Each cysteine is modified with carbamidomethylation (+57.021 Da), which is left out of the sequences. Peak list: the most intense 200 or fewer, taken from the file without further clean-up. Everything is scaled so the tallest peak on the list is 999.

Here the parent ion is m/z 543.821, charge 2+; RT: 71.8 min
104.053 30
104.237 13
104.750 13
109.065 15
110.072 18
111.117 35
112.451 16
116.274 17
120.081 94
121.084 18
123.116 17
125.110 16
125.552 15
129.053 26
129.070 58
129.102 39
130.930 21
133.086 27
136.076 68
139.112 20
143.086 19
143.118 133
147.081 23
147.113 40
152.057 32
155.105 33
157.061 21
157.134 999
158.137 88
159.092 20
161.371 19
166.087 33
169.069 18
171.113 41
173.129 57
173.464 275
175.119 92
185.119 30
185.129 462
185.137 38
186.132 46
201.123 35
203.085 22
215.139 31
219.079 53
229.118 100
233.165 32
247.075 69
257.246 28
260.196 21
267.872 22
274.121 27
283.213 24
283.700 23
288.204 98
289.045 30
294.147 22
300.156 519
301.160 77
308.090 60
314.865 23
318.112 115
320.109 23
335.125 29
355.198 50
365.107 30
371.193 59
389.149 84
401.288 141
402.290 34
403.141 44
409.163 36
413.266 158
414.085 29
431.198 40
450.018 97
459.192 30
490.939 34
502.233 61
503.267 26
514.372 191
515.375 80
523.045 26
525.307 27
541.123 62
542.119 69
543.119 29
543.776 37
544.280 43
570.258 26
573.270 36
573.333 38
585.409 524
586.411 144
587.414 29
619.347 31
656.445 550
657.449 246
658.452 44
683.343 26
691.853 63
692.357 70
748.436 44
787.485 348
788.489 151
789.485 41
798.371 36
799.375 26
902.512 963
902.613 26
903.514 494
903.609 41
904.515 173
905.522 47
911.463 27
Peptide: ALDMAALLLR [secure, 99%]
PTMs: none | Theoretical neutral mass: 1085.6267 Da | Explained intensity: 70% | Cleavages seen: 8 of 9
Identified fragments: 175.12: y1, 288.20: y2, 401.29: y3, 514.37: y4, 585.41: y5, 656.45: y6, 787.49: y7, 902.51: y8, 185.13: b2, 300.16: b3, 431.20: b4, 502.23: b5, 573.27: b6, 157.13: a2, 201.12: internal LD-CO, 203.09: internal MA, 219.08: internal DM-CO, 229.12: internal LD, 247.08: internal DM, 274.12: internal MAA, 318.11: internal DMA, 389.15: internal DMAA, 104.05: Imm-M, 158.14: a2 isotope, 186.13: b2 isotope, 301.16: b3 isotope, 402.29: y3 isotope, 515.38: y4 isotope, 586.41: y5 isotope, 587.41: y5 2nd isotope, 657.45: y6 isotope, 658.45: y6 2nd isotope, 788.49: y7 isotope, 789.49: y7 2nd isotope, 903.51: y8 isotope, 904.52: y8 2nd isotope, 905.52: y8 3rd isotope

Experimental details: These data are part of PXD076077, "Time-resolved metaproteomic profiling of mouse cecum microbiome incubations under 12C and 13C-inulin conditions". Digestion of the proteins employed trypsin. Note that the data were acquired on Orbitrap Fusion with HCD fragmentation.